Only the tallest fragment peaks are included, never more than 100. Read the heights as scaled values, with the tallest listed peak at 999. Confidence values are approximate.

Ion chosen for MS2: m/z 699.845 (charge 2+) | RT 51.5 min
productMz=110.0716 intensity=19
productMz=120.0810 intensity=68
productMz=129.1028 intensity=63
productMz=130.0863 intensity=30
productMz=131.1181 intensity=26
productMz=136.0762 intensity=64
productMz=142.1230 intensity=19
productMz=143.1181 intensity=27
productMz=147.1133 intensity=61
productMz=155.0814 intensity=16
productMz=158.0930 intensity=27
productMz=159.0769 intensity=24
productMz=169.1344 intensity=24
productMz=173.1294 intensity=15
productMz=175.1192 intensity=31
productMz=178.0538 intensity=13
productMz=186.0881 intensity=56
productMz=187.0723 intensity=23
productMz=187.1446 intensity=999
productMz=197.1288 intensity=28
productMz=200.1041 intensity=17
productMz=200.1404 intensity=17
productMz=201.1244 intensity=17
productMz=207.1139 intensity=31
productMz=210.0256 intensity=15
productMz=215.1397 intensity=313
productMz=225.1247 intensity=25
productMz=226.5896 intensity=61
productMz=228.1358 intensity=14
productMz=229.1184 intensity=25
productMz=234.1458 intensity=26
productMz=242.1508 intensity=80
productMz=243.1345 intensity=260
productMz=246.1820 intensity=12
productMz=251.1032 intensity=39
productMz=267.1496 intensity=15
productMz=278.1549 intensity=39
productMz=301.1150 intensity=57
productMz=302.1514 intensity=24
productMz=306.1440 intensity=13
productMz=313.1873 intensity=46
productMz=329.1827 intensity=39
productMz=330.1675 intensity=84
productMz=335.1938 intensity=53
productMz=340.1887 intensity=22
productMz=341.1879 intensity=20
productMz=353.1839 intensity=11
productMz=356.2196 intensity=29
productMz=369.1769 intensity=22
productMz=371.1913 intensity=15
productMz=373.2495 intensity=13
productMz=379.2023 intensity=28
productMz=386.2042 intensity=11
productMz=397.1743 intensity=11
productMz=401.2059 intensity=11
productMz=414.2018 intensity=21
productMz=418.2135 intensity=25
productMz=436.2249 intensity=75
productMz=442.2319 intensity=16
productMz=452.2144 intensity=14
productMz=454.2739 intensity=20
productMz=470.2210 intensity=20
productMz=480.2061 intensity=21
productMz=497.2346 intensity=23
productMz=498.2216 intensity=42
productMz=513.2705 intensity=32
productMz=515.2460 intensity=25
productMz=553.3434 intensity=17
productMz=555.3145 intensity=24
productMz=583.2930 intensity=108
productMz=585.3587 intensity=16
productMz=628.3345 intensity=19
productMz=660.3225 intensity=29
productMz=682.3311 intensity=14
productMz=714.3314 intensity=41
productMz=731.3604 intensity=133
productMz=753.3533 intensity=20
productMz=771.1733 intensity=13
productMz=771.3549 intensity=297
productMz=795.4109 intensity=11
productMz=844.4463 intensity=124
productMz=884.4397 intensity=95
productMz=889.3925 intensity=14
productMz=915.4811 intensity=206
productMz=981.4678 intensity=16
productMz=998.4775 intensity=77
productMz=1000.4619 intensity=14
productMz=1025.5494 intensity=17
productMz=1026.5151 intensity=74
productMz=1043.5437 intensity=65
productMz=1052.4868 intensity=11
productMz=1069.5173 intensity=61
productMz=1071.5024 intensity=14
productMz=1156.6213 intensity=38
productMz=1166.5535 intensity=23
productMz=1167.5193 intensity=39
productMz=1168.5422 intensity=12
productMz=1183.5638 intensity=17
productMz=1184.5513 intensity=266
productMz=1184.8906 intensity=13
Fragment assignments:
120.0810: immonium F
129.1028: y1-H2O
130.0863: y1-NH3
147.1133: y1
158.0930: internal AN-CO
159.0769: internal GT
186.0881: internal AN
187.0723: internal N[Deamidated]A
187.1446: a2
197.1288: b2-H2O
200.1404: internal NI-CO
201.1244: internal IN[Deamidated]-CO
215.1397: b2
228.1358: internal NI
229.1184: internal IN[Deamidated]
278.1549: y2
301.1150: internal N[Deamidated]AN
306.1440: internal FGT
330.1675: b3
379.2023: y3
401.2059: b4
414.2018: internal IN[Deamidated]AN
418.2135: y4-H2O
436.2249: y4
497.2346: b5-H2O
498.2216: b5-NH3
515.2460: b5
583.2930: y5
628.3345: b6
714.3314: y6
753.3533: y7-H2O
771.3549: y7
884.4397: y8
981.4678: y9-NH3
998.4775: y9
1052.4868: y10-NH3
1069.5173: y10
1166.5535: y11-H2O
1167.5193: y11-NH3
1184.5513: y11
Suggested sequence: TIN[Deamidated]ANIGMFGTMK
How sure: 0.99
Monoisotopic mass: 1397.6683 Da
Explained intensity: 60%
Backbone bonds with an ion: 11 of 12
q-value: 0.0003
Taxon: Arabidopsis thaliana

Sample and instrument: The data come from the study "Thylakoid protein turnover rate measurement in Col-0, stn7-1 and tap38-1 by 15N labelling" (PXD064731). Organism(s): Arabidopsis thaliana. Recorded for this sample: strain: Col-0; genotype: wild type; treatment: 15N metabolic labelling. The proteins underwent trypsin digestion. Spectra from Orbitrap Exploris 240, fragmentation method HCD.